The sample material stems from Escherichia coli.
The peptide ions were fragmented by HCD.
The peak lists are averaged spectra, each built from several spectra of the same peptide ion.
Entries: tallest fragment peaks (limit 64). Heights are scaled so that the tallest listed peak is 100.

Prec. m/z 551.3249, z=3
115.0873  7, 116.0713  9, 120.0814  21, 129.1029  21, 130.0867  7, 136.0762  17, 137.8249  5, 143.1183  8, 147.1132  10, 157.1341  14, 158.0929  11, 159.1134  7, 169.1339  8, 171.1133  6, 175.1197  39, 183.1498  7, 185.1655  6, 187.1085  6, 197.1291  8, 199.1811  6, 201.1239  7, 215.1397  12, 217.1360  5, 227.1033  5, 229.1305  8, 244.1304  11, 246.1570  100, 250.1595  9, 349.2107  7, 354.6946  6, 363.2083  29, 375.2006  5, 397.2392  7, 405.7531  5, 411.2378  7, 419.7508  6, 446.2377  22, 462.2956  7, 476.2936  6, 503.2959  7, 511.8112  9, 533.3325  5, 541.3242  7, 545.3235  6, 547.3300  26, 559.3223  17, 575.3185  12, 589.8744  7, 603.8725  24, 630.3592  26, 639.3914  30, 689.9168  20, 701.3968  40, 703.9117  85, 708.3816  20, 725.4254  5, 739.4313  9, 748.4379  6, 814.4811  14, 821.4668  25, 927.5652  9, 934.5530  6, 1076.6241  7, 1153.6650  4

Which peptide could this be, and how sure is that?
SVRRPEIIAAIAEAR - firm, 99%

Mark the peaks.
* 246.1570 = y2
* 703.9117 = b13++
* 701.3968 = y7
* 175.1197 = y1
* 639.3914 = b12++
* 363.2083 = b6++
* 547.3300 = b10++
* 630.3592 = y6
* 821.4668 = b7-NH3
* 603.8725 = b11++
* 446.2377 = y4
* 708.3816 = b6-NH3
* 559.3223 = y5
* 814.4811 = y8
* 158.0929 = y1-NH3
* 511.8112 = b9++
* 250.1595 = b4++
* 739.4313 = b14++
* 927.5652 = y9
* 229.1305 = y2-NH3
* 159.1134 = a2
* 1076.6241 = b10-NH3
* 503.2959 = b9-NH3++
* 411.2378 = b7-NH3++
* 354.6946 = b6-NH3++
* 476.2936 = b8++
* 419.7508 = b7++
* 187.1085 = b2
* 545.3235 = parent-H2O+++
* 934.5530 = b8-NH3
* 227.1033 = int PE
* 375.2006 = y3
* 1153.6650 = y11

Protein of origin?
Transcription elongation factor GreA (greA, P0A6W5), residues 23 to 37.

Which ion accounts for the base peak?
The peak at m/z 246.1570 is assigned to y2, which represents the last 2 residues (AR), charge 1+.

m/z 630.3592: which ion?
Peak m/z 630.3592 -> y6: the last 6 residues (AIAEAR), charge 1+.